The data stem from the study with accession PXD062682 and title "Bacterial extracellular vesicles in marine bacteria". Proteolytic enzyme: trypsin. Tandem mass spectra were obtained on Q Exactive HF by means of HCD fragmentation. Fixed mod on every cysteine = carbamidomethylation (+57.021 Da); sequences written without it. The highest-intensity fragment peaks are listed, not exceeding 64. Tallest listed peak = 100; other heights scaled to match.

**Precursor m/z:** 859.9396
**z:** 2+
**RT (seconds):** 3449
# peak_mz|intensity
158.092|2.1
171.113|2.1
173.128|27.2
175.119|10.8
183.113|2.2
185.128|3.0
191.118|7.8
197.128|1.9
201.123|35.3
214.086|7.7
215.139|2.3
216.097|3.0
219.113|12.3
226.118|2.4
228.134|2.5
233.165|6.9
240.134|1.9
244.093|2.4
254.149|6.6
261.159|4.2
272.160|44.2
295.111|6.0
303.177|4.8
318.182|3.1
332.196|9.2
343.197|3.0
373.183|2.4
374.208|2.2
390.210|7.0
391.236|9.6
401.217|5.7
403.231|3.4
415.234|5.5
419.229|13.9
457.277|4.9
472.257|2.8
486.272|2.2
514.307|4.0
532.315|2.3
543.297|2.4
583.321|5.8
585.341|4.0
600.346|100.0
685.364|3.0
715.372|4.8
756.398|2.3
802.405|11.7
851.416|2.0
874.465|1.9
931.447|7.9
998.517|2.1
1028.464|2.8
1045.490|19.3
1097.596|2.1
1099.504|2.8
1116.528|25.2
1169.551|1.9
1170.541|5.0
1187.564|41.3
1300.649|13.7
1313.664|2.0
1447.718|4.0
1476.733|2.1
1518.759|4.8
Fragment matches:
| m/z | ion |
|---|---|
| 158.092 | y(1)-NH3 |
| 171.113 | internal VA |
| 173.128 | a(2) |
| 175.119 | y(1) |
| 183.113 | b(2)-H2O |
| 185.128 | internal IA |
| 191.118 | internal AF-CO |
| 201.123 | b(2) |
| 216.097 | internal SQ |
| 219.113 | internal AF |
| 233.165 | internal FI-CO |
| 244.093 | internal NE |
| 254.149 | b(3)-H2O |
| 261.159 | internal FI |
| 272.160 | b(3) |
| 303.177 | y(2) |
| 318.182 | internal VAF |
| 332.196 | internal AFI |
| 373.183 | y(3)-NH3 |
| 390.210 | y(3) |
| 391.236 | a(4) |
| 401.217 | b(4)-H2O |
| 403.231 | internal AFIA |
| 419.229 | b(4) |
| 486.272 | y(4)-NH3 |
| 514.307 | b(5)-H2O |
| 532.315 | b(5) |
| 583.321 | y(5)-NH3 |
| 585.341 | b(6)-H2O |
| 600.346 | y(5) |
| 715.372 | y(6) |
| 802.405 | y(7) |
| 931.447 | y(8) |
| 1028.464 | y(9)-NH3 |
| 1045.490 | y(9) |
| 1099.504 | y(10)-NH3 |
| 1116.528 | y(10) |
| 1169.551 | y(11)-H2O |
| 1170.541 | y(11)-NH3 |
| 1187.564 | y(11) |
| 1300.649 | y(12) |
| 1447.718 | y(13) |
| 1518.759 | y(14) |
Proposed peptide: TVAFIAANESDPLSQR [confident]
Molecular formula: C74H119N21O26; Calculated monoisotopic mass: 1717.8635 Da; Error: +0.7 ppm; Bonds covered: 13 of 15; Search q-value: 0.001; Measured neutral mass: 1717.865 Da; Order taken from the database: T1-V2, P12-L13